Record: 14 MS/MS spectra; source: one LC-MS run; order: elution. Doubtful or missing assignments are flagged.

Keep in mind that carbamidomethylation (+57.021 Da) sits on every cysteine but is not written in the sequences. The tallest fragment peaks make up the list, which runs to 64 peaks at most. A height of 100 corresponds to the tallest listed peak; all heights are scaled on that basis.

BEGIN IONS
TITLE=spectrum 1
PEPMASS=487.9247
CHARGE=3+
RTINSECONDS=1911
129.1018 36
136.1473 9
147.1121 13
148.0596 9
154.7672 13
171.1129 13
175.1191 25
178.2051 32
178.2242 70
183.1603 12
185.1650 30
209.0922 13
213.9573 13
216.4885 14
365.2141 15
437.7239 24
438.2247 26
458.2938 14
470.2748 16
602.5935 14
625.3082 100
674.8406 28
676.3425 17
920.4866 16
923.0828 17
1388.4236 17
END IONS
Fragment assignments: -
Top hit: unassigned

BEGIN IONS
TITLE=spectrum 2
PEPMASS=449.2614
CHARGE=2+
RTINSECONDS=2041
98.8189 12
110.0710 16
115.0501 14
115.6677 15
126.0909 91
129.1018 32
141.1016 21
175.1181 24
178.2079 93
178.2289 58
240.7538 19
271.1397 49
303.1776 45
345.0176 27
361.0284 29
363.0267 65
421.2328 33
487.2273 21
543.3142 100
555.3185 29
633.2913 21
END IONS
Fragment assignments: -
Top hit: unassigned

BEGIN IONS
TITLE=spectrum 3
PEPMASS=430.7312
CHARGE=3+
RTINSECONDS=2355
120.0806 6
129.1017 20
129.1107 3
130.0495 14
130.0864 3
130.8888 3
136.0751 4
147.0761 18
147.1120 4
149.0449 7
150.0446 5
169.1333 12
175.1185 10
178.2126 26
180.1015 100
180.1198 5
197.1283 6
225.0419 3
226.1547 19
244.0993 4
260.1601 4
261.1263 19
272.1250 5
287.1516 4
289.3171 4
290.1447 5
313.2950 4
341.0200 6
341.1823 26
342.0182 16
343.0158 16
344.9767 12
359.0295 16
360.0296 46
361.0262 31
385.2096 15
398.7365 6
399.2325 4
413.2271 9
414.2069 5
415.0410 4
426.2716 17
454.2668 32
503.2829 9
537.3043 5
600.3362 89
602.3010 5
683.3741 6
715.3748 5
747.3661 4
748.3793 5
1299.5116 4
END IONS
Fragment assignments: -
Top hit: no confident match

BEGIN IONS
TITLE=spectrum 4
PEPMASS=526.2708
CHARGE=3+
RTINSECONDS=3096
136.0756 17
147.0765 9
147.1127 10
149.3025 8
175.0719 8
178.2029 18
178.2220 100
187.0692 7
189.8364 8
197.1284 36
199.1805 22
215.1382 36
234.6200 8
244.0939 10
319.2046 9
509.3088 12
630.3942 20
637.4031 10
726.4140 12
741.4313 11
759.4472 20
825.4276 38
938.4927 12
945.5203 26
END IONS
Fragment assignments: 147.1127: y1 +K, 630.3942: y4 +K[GG]LQ, 759.4472: y5 +E, 945.5203: y6 +W, 741.4313: y5-H2O, 215.1382: a2
Top hit: EISSSQWEK[GG]LQK [85%]
Elemental formula: C68H109N19O24
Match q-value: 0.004
Order taken from the database: E1-Q6, K9-Q11

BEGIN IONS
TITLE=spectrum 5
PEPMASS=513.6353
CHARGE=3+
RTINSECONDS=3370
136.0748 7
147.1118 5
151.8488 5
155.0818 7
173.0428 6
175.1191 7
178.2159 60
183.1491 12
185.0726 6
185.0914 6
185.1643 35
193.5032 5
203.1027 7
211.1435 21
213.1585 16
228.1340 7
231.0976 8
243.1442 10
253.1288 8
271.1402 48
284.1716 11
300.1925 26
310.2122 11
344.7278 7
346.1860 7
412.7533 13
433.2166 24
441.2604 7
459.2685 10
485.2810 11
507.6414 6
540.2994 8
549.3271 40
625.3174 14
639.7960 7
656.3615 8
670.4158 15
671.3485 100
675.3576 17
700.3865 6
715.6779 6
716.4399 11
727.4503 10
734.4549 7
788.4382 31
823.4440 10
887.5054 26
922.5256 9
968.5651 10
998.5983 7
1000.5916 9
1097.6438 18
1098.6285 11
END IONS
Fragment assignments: -
Top hit: none found

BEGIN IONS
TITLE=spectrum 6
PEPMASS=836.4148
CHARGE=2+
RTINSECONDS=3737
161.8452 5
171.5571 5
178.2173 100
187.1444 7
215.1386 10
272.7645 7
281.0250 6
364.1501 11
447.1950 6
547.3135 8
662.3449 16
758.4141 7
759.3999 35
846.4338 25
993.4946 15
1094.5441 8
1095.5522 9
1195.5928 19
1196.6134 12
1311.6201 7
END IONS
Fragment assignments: -
Top hit: unassigned

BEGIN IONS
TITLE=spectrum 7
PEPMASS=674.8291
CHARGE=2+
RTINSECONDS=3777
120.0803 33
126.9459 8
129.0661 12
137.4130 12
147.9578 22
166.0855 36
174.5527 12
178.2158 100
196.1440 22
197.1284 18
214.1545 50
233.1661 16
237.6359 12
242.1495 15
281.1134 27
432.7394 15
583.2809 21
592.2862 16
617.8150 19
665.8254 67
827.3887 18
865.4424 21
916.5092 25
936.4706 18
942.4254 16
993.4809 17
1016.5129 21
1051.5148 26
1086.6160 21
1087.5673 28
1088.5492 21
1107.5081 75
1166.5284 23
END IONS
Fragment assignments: -
Top hit: unknown

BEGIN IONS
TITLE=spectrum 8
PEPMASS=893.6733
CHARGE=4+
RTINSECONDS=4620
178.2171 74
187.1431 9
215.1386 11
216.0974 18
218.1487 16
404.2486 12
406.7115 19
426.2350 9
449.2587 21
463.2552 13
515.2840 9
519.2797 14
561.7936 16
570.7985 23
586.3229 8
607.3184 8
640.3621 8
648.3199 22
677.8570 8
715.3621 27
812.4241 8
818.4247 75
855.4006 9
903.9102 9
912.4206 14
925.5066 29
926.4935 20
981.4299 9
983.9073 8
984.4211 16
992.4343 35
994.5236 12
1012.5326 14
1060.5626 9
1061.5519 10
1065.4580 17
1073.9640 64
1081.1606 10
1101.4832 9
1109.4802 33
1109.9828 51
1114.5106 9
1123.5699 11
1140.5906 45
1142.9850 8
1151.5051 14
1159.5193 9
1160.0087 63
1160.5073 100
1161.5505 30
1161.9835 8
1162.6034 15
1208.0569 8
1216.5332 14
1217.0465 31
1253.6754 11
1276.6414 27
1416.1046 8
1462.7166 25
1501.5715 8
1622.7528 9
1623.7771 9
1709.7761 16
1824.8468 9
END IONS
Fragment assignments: -
Top hit: no reliable match

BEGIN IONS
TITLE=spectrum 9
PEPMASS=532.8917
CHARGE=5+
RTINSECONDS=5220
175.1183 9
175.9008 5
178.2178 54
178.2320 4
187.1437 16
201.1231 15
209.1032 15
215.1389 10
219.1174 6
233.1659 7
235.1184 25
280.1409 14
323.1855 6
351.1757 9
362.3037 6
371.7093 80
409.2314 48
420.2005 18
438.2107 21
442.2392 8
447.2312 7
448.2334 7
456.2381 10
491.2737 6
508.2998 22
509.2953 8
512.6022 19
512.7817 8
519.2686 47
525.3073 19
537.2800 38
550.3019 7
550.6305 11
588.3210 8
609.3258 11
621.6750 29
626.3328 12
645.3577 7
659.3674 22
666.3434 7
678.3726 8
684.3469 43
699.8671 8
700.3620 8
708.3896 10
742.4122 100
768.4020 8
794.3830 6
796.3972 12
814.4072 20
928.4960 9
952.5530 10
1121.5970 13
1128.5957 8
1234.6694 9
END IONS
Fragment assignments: 175.1183: y1 +R, 409.2314: y3 +PH, 508.2998: y4 +V, 645.3577: y5 +H, 323.1855: y5(2+), 742.4122: y6 +P, 371.7093: y6(2+), 952.5530: y8 +PI, 525.3073: y9(2+) +P, 626.3328: y11(2+) +DS, 699.8671: y12(2+) +F, 768.4020: y13(2+) +H, 512.6022: y13(3+), 550.3019: y14(3+) +L, 621.6750: y16(3+) +TL, 659.3674: y17(3+) +L, 708.3896: y18(3+) +F, 209.1032: b2 +AH, 280.1409: b3 +A, 351.1757: b4 +A, 438.2107: b5 +S, 537.2800: b6 +V, 684.3469: b7 +F, 491.2737: y4-NH3, 420.2005: b5-H2O, 519.2686: b6-H2O, 666.3434: b7-H2O, 187.1437: int LT-CO, 215.1389: int LT, 235.1184: int PH
Top hit: AHAASVFLTLLHFDSPPIPHVPHR isolated at M+1 [90%]
Elemental formula: C125H187N35O30
Order taken from the database: A1-H2, T9-L10, D14-S15, P17-I18, P22-H23

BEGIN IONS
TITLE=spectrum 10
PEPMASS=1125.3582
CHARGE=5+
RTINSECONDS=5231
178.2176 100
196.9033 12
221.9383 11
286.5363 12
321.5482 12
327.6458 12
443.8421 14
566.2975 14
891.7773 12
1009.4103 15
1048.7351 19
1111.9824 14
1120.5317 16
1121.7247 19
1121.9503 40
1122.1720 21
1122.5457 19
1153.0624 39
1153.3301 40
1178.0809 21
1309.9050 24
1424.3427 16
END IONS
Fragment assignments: -
Top hit: unassigned

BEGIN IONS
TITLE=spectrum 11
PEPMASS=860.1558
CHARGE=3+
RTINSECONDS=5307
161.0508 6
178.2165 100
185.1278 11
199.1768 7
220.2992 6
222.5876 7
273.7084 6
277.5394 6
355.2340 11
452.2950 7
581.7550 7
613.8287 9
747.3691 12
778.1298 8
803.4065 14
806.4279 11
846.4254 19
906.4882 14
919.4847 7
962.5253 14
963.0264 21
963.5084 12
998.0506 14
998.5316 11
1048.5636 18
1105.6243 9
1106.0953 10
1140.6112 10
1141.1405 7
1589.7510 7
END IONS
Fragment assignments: -
Top hit: unknown

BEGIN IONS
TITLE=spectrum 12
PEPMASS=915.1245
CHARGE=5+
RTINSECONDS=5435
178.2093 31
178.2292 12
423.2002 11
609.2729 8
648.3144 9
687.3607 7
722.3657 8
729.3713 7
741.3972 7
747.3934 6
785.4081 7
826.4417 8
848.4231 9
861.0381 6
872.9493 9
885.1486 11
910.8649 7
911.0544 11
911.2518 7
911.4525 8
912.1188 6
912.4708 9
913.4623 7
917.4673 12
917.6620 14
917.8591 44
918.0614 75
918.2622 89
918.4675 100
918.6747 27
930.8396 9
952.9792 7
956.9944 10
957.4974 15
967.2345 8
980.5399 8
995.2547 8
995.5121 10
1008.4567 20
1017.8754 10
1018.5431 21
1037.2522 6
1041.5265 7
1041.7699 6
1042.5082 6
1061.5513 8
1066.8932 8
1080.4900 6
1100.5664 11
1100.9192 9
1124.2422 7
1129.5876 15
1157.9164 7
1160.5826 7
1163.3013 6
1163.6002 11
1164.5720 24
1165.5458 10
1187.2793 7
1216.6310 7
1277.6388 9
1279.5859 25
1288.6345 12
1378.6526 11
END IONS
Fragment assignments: -
Top hit: no confident match

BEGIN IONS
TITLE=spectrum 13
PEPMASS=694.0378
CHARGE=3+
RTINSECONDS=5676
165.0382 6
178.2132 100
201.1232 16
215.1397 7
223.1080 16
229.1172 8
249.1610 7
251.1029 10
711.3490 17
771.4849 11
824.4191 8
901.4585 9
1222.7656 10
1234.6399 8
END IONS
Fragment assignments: 711.3490: y5, 824.4191: y6 +L, 901.4585: b7, 215.1397: a2
Top hit: IETDTK[GG]VLEILYEFPR [60%]

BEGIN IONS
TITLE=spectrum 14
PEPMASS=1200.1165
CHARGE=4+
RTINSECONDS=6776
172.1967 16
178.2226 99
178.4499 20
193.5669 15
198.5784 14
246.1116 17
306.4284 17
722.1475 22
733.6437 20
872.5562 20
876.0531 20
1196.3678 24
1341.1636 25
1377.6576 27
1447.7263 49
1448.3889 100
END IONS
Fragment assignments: -
Top hit: unknown

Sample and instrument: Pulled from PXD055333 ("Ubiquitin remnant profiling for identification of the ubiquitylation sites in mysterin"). Species of origin: Homo sapiens. The sample: strain: HEK293T; material: cells; genotype: mysterin RING finger mutant (H4014N) overexpression; extract: K-ε-GG ubiquitin remnant peptide enrichment. Digest: trypsin. MS instrument: Orbitrap Fusion Lumos | fragmentation: HCD.